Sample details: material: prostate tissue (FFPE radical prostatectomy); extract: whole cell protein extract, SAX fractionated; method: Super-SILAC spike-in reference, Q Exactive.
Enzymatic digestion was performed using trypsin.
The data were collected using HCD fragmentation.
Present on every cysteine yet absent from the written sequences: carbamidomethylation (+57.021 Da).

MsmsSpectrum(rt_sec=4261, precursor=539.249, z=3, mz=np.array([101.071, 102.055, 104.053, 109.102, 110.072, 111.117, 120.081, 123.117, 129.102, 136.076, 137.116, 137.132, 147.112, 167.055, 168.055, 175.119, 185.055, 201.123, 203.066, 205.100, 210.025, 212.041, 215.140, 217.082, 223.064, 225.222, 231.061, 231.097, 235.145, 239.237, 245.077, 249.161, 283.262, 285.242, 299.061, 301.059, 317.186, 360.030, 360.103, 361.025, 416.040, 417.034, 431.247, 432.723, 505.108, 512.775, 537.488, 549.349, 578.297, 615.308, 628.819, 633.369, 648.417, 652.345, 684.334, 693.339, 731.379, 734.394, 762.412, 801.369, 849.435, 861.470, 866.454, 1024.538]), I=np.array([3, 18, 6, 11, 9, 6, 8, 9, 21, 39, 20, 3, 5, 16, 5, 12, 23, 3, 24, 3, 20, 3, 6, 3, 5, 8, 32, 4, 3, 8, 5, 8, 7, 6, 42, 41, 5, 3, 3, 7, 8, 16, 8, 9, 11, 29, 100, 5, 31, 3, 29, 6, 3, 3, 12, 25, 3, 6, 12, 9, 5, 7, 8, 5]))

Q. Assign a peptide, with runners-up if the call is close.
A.
#1 DDETMYVESKKDR (confidence 99%)

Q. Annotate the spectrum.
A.
136.08,immonium Y
231.06,b(2)
578.30,y(9)++
512.78,y(8)++
628.82,y(10)++
693.34,y(11)++
203.07,a(2)
102.06,immonium E
762.41,y(6)
684.33,y(11)-H2O++
175.12,y(1)
431.25,y(7)++
861.47,y(7)
104.05,immonium M
633.37,y(5)
317.19,y(5)++
1024.54,y(8)
360.10,b(3)